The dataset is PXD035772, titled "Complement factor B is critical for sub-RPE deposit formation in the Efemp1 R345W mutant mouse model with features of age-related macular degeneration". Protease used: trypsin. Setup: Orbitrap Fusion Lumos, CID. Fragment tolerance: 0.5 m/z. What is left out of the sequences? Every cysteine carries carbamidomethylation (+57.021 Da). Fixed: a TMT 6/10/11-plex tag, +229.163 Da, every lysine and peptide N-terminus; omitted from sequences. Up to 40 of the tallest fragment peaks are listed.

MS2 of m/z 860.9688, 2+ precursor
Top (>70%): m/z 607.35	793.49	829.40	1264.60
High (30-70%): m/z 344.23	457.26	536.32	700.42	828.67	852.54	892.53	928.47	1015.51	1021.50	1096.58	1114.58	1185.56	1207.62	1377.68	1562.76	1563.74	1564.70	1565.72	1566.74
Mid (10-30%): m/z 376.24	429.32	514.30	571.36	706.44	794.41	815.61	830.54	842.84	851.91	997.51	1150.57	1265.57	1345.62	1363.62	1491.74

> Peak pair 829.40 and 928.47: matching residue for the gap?
A residue mass of 99.07, that of valine (V), matches the observed gap of 99.07.

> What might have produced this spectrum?
NLGGEEVSVACK
Conf.: high, 99%
Other candidates: n/a

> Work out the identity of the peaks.
1264.60: y10
793.49: y5
829.40: b6
607.35: y3
928.47: b7
1021.50: y7
892.53: y6
700.42: b5
536.32: y2
1377.68: y11
344.23: b1
1015.51: b8
1185.56: b10
1207.62: y9
1096.58: b9-H2O
1114.58: b9
457.26: b2
706.44: y4
376.24: y1
1265.57: y10 isotope
514.30: b3
830.54: b6 isotope
429.32: a2
851.91: precursor-H2O(2+)
794.41: y5 isotope
1345.62: b11
997.51: b8-H2O
1150.57: y8
571.36: b4